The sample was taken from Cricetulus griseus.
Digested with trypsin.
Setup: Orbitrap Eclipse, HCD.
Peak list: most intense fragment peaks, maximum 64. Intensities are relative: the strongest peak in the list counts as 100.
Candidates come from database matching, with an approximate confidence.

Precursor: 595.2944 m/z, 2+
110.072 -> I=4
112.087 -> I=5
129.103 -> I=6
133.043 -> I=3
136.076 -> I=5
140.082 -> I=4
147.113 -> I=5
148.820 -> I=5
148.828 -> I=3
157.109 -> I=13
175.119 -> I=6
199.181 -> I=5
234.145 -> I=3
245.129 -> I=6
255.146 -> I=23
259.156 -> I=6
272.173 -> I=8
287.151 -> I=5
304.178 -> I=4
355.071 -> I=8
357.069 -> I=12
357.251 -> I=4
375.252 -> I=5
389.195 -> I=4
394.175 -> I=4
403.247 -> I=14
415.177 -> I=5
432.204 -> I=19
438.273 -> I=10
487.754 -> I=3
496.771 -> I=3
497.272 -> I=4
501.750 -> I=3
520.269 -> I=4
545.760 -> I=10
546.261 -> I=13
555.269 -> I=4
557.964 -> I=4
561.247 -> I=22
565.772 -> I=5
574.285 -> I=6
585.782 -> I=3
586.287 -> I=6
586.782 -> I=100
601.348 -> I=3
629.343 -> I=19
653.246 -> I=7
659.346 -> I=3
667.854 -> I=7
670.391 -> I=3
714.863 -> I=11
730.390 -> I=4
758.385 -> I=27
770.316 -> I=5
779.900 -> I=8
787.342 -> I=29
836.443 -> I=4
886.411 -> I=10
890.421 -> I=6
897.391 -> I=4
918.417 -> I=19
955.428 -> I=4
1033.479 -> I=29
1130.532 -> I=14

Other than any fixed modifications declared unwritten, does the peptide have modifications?
Yes. On the peptide: carbamidomethylation on C7.

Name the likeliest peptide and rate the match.
RFVPEEC(+57.02)PR (99%)

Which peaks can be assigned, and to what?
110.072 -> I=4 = n/a
112.087 -> I=5 = Imm-R-NH3
129.103 -> I=6 = n/a
133.043 -> I=3 = Imm-C(cam)
136.076 -> I=5 = n/a
140.082 -> I=4 = n/a
147.113 -> I=5 = n/a
148.820 -> I=5 = n/a
148.828 -> I=3 = n/a
157.109 -> I=13 = y1-H2O
175.119 -> I=6 = y1
199.181 -> I=5 = n/a
234.145 -> I=3 = n/a
245.129 -> I=6 = n/a
255.146 -> I=23 = y2-NH3
259.156 -> I=6 = n/a
272.173 -> I=8 = y2
287.151 -> I=5 = b2-NH3
304.178 -> I=4 = b2
355.071 -> I=8 = n/a
357.069 -> I=12 = n/a
357.251 -> I=4 = n/a
375.252 -> I=5 = a3
389.195 -> I=4 = n/a
394.175 -> I=4 = y6(2+)
403.247 -> I=14 = b3
415.177 -> I=5 = y3-NH3
432.204 -> I=19 = y3
438.273 -> I=10 = n/a
487.754 -> I=3 = n/a
496.771 -> I=3 = n/a
497.272 -> I=4 = n/a
501.750 -> I=3 = n/a
520.269 -> I=4 = n/a
545.760 -> I=10 = n/a
546.261 -> I=13 = n/a
555.269 -> I=4 = n/a
557.964 -> I=4 = n/a
561.247 -> I=22 = y4
565.772 -> I=5 = n/a
574.285 -> I=6 = n/a
585.782 -> I=3 = n/a
586.287 -> I=6 = prec-H2O(2+)
586.782 -> I=100 = prec-NH3(2+)
601.348 -> I=3 = a5
629.343 -> I=19 = b5
653.246 -> I=7 = n/a
659.346 -> I=3 = n/a
667.854 -> I=7 = n/a
670.391 -> I=3 = n/a
714.863 -> I=11 = n/a
730.390 -> I=4 = a6
758.385 -> I=27 = b6
770.316 -> I=5 = y6-NH3
779.900 -> I=8 = n/a
787.342 -> I=29 = y6
836.443 -> I=4 = n/a
886.411 -> I=10 = y7
890.421 -> I=6 = a7
897.391 -> I=4 = n/a
918.417 -> I=19 = b7
955.428 -> I=4 = n/a
1033.479 -> I=29 = y8
1130.532 -> I=14 = n/a

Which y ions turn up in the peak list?
y1, y2, y3, y4, y6, y7 and y8.

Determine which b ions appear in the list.
b2, b3, b5, b6 and b7.

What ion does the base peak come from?
Identity of m/z 586.782: prec-NH3(2+) - the whole peptide after loss of ammonia.